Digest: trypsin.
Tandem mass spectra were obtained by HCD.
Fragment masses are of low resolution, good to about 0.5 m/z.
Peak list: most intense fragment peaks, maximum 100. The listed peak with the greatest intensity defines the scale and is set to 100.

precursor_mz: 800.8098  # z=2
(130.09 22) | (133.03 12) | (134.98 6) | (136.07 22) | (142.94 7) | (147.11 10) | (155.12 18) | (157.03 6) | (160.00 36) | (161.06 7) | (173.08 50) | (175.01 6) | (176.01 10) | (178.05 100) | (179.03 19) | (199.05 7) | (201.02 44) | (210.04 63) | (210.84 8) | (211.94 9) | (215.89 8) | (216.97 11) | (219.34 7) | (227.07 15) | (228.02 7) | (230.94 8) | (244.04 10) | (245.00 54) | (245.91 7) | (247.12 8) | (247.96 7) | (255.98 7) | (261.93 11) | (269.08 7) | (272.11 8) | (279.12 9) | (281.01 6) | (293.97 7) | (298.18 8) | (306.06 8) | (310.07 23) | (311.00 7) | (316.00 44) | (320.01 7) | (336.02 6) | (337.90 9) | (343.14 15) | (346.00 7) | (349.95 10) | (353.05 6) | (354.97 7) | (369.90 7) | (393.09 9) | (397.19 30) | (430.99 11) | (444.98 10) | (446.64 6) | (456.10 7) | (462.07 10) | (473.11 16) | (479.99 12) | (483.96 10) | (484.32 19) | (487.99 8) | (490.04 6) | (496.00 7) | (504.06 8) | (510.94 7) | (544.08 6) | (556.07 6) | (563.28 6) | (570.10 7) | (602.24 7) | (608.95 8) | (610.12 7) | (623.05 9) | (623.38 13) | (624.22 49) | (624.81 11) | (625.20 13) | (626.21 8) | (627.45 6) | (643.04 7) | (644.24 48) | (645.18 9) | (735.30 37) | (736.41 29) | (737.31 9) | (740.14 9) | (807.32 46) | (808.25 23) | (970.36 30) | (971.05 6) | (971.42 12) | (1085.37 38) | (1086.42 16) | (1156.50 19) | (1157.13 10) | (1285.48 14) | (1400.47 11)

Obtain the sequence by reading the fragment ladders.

From precursor m/z 800.8098 and charge 2+, the neutral mass comes to 1599.605 Da.

Here is the y series, read from the C-terminus and starting from water plus a proton (19.018):
y1 147.11: +128.09 = K/Q
y2 310.07: +162.96 = Y
y3 397.19: +87.12 = S
y4 484.32: +87.13 = S
y5 644.24: +159.92 = C(+57.02)
y6 807.32: +163.08 = Y
y7 970.36: +163.04 = Y
y8 1085.37: +115.01 = D
y9 1156.50: +71.13 = A
y10 1285.48: +128.98 = E
y11 1400.47: +114.99 = D
The last y ion falls 200.14 short of MH+, which corresponds to a gap that fits A + E, or L/I + S, or T + V (order open)

With a proton (1.007) as the starting point, the b ladder from the N-terminus reads:
b2 201.02: +200.01 = a gap that fits A + E, or L/I + S, or T + V (order open)
b3 316.00: +114.98 = D
b4 444.98: +128.98 = E

From these steps alone: [200.01 Da]DEADYYC(+57.02)SSY(K/Q).

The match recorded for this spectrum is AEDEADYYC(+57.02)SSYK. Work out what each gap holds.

Gap 200.01 -> AE (200.080)
Whole peptide: calculated 1599.604 Da, measured 1599.605.

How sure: near certain
Peak identities:
mz,ion
147.11,y1
310.07,y2
397.19,y3
484.32,y4
644.24,y5
807.32,y6
970.36,y7
1085.37,y8
1156.50,y9
1285.48,y10
1400.47,y11
201.02,b2
316.00,b3
444.98,b4
130.09,y1-NH3
298.18,b3-H2O
173.08,a2
136.07,imm(Y)
645.18,y5 13C
808.25,y6 13C
1086.42,y8 13C